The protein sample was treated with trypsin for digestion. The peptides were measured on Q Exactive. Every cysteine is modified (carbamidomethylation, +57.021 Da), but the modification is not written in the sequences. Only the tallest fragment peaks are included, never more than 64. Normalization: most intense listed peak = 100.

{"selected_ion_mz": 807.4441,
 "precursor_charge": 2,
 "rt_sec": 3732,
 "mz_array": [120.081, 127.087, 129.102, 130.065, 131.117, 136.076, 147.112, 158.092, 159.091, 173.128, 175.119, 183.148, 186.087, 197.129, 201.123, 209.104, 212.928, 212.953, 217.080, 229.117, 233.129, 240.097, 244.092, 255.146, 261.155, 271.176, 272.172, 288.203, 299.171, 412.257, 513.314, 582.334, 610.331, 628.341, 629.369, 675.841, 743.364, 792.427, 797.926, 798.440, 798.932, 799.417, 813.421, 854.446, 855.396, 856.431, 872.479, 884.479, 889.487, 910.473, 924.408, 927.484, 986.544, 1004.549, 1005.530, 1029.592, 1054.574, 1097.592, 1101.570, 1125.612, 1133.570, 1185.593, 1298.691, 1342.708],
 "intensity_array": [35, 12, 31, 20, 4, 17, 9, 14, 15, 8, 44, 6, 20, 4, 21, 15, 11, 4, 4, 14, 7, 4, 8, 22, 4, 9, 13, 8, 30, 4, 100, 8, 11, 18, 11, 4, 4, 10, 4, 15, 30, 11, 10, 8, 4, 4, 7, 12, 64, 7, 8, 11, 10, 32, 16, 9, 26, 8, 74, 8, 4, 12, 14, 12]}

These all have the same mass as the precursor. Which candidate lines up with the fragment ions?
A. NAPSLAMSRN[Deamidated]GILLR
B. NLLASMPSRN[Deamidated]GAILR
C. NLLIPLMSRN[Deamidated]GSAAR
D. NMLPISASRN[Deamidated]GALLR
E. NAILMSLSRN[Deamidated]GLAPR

Answer: E (NAILMSLSRN[Deamidated]GLAPR).

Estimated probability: 0.99
Explained peaks: 175.119 is y1, 272.172 is y2, 513.314 is y5, 628.341 is y6, 186.087 is b2, 299.171 is b3, 412.257 is b4, 986.544 is b9, 1101.570 is b10, 1342.708 is b13, 255.146 is y2-NH3, 854.446 is y8-NH3, 1185.593 is y11-NH3, 1298.691 is y12-NH3, 813.421 is b8-NH3, 158.092 is a2, 271.176 is a3, 798.440 is p-H2O 2+, 798.932 is p-NH3 2+, 173.128 is int(SL-CO), 201.123 is int(SL)